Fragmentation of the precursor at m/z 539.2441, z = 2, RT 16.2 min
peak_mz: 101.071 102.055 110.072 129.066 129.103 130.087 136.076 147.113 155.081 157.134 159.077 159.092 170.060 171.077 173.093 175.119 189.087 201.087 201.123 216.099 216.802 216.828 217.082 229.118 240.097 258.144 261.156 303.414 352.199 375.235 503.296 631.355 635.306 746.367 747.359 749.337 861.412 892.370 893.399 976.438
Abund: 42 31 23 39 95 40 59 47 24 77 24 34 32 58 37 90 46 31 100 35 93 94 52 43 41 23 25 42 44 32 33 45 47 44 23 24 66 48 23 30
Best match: TDDDQQSLR
Certainty: 99%
Formula: C41H68N14O20; Bond coverage: 6 of 8; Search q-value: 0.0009; Protein's organism: Mus musculus
Assignments: 101.07 imm Q, 175.12 y1, 189.09 a2, 217.08 b2, 375.24 y3, 503.30 y4, 631.36 y5, 861.41 y7, 976.44 y8

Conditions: Species listed for the study: Homo sapiens and Mus musculus. The peptides come from proteins digested with trypsin. Precursors were fragmented using HCD.